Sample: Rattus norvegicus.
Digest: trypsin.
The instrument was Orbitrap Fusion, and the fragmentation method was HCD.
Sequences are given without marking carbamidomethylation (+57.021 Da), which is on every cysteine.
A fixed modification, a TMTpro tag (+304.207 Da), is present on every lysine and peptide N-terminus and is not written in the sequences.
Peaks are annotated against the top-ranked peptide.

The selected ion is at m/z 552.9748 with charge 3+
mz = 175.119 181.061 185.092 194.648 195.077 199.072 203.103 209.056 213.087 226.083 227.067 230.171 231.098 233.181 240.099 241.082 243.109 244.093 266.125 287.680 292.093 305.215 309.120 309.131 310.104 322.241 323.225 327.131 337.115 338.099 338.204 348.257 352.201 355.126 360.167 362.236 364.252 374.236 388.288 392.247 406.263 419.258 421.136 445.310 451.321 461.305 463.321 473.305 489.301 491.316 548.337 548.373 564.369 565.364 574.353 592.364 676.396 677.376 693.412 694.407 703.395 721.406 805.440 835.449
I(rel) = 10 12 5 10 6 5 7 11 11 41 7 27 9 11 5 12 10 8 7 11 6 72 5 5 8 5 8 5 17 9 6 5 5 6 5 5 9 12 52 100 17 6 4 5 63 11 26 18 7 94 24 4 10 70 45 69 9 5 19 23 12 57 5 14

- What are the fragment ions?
  451.321 = y1, 565.364 = y2, 694.407 = y3, 392.247 = b1, 491.316 = b2, 592.364 = b3, 721.406 = b4, 835.449 = b5, 548.337 = y2-NH3, 676.396 = y3-H2O, 677.376 = y3-NH3, 805.440 = y4-NH3, 473.305 = b2-H2O, 574.353 = b3-H2O, 703.395 = b4-H2O, 364.252 = a1, 463.321 = a2, 564.369 = a3, 693.412 = a4, 203.103 = TE-CO internal, 213.087 = TE-H2O internal, 226.083 = EN-H2O internal, 231.098 = TE internal, 243.109 = NQ internal, 244.093 = EN internal, 305.215 = intact tag

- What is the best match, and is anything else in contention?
    SVTENQENK, probability 99%

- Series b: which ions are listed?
  b1, b2, b3, b4 and b5.